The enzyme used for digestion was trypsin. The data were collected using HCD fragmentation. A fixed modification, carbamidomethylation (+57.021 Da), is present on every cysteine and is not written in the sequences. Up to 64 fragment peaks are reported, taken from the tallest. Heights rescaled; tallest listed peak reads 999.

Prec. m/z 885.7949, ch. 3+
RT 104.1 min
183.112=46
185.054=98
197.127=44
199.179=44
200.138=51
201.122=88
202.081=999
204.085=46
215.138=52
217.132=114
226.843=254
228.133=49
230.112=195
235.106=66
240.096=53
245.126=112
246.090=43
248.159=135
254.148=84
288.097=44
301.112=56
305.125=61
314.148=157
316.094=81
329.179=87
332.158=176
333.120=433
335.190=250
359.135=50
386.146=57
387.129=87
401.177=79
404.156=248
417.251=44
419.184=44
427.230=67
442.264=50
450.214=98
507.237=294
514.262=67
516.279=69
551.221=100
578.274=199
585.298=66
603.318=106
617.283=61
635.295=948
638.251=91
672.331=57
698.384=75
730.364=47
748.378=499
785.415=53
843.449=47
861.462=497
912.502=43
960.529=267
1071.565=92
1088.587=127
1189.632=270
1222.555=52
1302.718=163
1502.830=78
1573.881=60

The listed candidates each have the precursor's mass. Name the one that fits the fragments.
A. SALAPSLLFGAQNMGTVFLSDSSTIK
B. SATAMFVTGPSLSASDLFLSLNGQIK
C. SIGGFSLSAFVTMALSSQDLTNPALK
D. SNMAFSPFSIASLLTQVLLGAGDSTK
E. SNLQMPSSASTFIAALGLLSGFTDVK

Candidate D.

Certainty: 99%
Fragment annotation: internal-SI-H2O (183.112); b2-NH3 (185.054); internal-LT-H2O (197.127); internal-QV-CO (200.138); internal-SI (201.122); b2 (202.081); internal-LT (215.138); internal-PF-CO (217.132); internal-QV (228.133); internal-TQ (230.112); internal-FS (235.106); internal-PF (245.126); internal-NM (246.090); y2 (248.159); internal-GAGD (301.112); a3 (305.125); internal-FSP-H2O (314.148); b3-NH3 (316.094); internal-TQV (329.179); internal-FSP (332.158); b3 (333.120); y3 (335.190); b4-H2O (386.146); b4-NH3 (387.129); b4 (404.156); internal-LTQV (442.264); y4 (450.214); y5 (507.237); internal-PFSIA (516.279); b5 (551.221); y6 (578.274); y7-H2O (617.283); y7 (635.295); b6 (638.251); y8-H2O (730.364); y8 (748.378); y9-H2O (843.449); y9 (861.462); y10 (960.529); y11-NH3 (1071.565); y11 (1088.587); y12 (1189.632); b12-H2O (1222.555); y13 (1302.718); y15 (1502.830); y16 (1573.881)